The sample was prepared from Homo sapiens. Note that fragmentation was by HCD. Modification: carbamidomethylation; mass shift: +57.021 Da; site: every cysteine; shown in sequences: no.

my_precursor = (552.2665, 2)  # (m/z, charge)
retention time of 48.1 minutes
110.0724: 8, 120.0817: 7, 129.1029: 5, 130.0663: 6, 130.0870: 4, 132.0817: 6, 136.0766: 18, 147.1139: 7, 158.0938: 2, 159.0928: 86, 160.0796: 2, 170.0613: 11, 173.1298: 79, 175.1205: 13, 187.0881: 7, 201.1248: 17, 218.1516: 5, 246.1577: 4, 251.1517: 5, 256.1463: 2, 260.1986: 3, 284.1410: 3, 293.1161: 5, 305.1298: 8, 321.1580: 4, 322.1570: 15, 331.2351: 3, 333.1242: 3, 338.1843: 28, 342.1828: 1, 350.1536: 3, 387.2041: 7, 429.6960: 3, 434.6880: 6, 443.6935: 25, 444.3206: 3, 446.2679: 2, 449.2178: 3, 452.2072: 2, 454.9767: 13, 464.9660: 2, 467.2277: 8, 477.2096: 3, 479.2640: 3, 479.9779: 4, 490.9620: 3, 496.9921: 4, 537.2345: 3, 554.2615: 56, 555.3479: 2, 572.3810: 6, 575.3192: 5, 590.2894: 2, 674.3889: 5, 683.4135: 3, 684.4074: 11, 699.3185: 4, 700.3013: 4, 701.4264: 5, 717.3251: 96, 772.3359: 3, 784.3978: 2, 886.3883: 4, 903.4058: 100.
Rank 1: SLWYSEYR (firm)
Chemical formula: C52H70N12O15
Mass error: +9.1 ppm
Cleavages seen: 6 of 7
Taxon: Homo sapiens
Peaks accounted for: 903.4058 (y6+), 717.3251 (y5+), 159.0928 (W immonium), 173.1298 (a2+), 554.2615 (y4+), 338.1843 (y2+), 443.6935 (y6-NH3++), 136.0766 (Y immonium), 201.1248 (b2+), 322.1570 (int. WY-CO), 175.1205 (y1+), 467.2277 (y3+), 387.2041 (b3+), 293.1161 (int. EY), 321.1580 (y2-NH3+), 699.3185 (y5-H2O+), 700.3013 (y5-NH3+), 350.1536 (int. WY), 537.2345 (y4-NH3+), 449.2178 (y3-H2O+), 452.2072 (y6++), 158.0938 (y1-NH3+)